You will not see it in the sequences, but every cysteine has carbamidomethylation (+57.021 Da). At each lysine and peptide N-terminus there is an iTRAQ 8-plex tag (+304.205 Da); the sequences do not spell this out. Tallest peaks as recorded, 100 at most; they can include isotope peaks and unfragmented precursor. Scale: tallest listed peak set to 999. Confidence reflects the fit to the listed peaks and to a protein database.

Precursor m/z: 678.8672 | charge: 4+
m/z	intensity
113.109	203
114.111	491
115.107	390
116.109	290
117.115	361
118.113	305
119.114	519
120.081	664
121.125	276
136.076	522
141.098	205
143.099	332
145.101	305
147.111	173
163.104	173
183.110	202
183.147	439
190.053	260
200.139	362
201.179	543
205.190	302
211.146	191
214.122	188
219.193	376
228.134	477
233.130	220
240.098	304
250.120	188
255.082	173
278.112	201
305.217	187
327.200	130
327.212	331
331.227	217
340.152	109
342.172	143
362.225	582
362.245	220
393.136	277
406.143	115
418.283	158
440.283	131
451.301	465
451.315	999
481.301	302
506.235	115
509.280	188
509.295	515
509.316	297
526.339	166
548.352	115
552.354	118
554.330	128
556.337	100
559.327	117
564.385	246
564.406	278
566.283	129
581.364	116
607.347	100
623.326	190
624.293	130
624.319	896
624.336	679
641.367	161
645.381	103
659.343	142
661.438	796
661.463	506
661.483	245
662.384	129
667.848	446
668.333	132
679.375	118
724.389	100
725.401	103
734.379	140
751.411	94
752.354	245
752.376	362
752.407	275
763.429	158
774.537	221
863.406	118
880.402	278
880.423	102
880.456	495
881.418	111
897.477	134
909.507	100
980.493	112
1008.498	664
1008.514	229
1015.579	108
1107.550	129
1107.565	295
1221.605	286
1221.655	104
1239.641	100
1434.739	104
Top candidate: GFDQQQVNLVINYDLPIK
Posterior probability: 99%
Chemical formula: C110[13C]14H198N30[15N]2O35
Precursor mass error: -26.2 ppm
Neutral mass: 2711.440 Da
Residues the ladder does not order: L9-D14
Identified fragments:
451.315 → y1
564.406 → y2
661.463 → y3
331.227 → y3++
774.537 → y4
362.225 → b1
509.295 → b2
624.336 → b3
752.376 → b4
880.456 → b5
1008.498 → b6
1107.565 → b7
1221.605 → b8
734.379 → b4-H2O
863.406 → b5-NH3
481.301 → a2
724.389 → a4
327.200 → int VNL
342.172 → int QVN
393.136 → int NYD
440.283 → int NLVI
136.076 → imm(Y)
113.109 → tag reporter
114.111 → tag reporter
115.107 → tag reporter
116.109 → tag reporter
117.115 → tag reporter
118.113 → tag reporter
119.114 → tag reporter

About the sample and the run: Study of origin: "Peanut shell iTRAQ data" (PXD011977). Material from Arachis hypogaea was analysed. The sample: run type: fraction series; material: shell; extract: high-pH reversed-phase peptide fraction; itraq channels: mixed treatment conditions. Enzymatic digestion was performed using trypsin. Instrument for these spectra: TripleTOF 5600.